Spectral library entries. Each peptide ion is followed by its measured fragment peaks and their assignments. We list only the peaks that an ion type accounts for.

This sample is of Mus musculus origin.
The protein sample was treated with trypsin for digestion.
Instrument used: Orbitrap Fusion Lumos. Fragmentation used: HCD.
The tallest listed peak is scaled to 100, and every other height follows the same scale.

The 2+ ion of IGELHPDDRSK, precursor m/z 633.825
129.102=20.8 [y1-H2O]
130.086=5.8 [y1-NH3]
147.112=14.9 [y1]
300.155=21.7 [b3]
390.246=9.4 [y3]
427.708=17.1 [y7++]
437.214=7.6 [internal GELH]
484.247=18.2 [y8++]
505.274=32.4 [y4]
522.303=31.6 [a5]
550.302=34.0 [b5]
577.283=15.9 [y10++]
624.825=12.4 [p-H2O++]
625.315=9.7 [p-NH3++]
699.345=5.3 [y6-H2O]
717.353=100.0 [y6]
762.380=7.2 [b7]
854.412=23.0 [y7]
Estimated confidence: high

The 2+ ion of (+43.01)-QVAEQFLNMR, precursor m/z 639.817
120.081=3.1 [imm F]
144.077=20.6 [a1]
172.072=100.0 [b1]
175.119=9.9 [y1]
200.139=5.4 [internal LN-CO]
201.087=4.7 [internal AE]
228.134=4.3 [internal LN]
240.097=2.3 [internal EQ-H2O]
254.114=16.2 [b2-NH3]
258.110=3.9 [internal EQ]
271.140=54.0 [b2]
300.158=2.9 [internal VAE]
306.161=12.0 [y2]
325.149=15.1 [b3-NH3]
329.146=3.8 [internal AEQ]
342.177=18.5 [b3]
403.180=3.5 [y3-NH3]
420.202=26.2 [y3]
428.216=4.0 [internal VAEQ]
454.195=4.5 [b4-NH3]
471.222=6.0 [b4]
533.286=18.6 [y4]
680.354=32.4 [y5]
729.325=3.9 [b6-NH3]
746.350=3.6 [b6]
791.392=6.5 [y6-NH3]
808.414=45.0 [y6]
919.450=6.0 [y7-H2O]
937.455=56.8 [y7]
991.467=4.9 [y8-NH3]
1008.492=79.9 [y8]
1107.559=54.8 [y9]
Estimated confidence: fairly high